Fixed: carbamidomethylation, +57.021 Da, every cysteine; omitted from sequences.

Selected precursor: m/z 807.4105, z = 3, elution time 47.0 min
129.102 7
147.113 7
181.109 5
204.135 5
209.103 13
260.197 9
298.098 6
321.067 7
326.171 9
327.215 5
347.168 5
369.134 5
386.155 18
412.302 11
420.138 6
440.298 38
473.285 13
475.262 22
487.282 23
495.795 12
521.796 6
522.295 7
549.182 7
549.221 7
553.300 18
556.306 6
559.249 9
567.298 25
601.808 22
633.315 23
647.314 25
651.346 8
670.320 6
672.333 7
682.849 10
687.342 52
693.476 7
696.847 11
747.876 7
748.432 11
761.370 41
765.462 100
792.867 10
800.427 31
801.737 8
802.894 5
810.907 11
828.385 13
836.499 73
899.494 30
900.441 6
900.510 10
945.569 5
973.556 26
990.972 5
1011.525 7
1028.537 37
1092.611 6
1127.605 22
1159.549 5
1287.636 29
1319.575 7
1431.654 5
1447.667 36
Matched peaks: y1-H2O 129.102, y1 147.113, int. AH-CO 181.109, y2 204.135, int. AH 209.103, int. HC 298.098, int. CC 321.067, int. PLD 326.171, b3 327.215, int. AHC 369.134, a4 412.302, int. CCV 420.138, b4 440.298, y4 475.262, b9 2+ 487.282, int. CCVE 549.182, b10 2+ 567.298, b11 2+ 647.314, y6-NH3 670.320, y6 687.342, b12 2+ 696.847, b7-NH3 748.432, b13 2+ 761.370, b7 765.462, y13 2+ 792.867, y7 800.427, prec-NH3 3+ 801.737, b14 2+ 810.907, y14 2+ 828.385, b8 836.499, y8 899.494, a9 945.569, b9 973.556, y17 2+ 990.972, y9 1028.537, y10 1127.605, y11 1287.636, y12 1447.667
Candidate sequences:
1) RGIIPLDAHCCVEVLPDRDGK, 0.99
Monoisotopic mass: 2419.2100 Da | Error: -0.2 ppm | Intensity explained: 76% | Bond coverage: 14 of 20 | Source protein: Differentially expressed in FDCP 6 homolog (DEF6, Q9H4E7) | Location: 257-277 | Organism: Homo sapiens | Observed mass: 2419.210 Da | Residues whose order the peaks leave open: R1-I3, P5-D7, P16-D17, R18-D19

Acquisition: Sample organism: Homo sapiens. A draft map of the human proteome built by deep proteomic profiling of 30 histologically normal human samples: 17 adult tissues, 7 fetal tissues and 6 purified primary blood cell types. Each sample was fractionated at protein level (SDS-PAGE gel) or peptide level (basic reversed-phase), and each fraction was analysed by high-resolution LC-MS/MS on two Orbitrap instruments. Recorded for this sample: clinical group: histologically normal; time: adult; material: CD4+ T cells; extract: basic reversed-phase peptide fractionation; method: basic reversed-phase fractionation, LTQ Orbitrap Elite; fraction: 12. Cleavage enzyme: trypsin. Precursor fragmentation: HCD.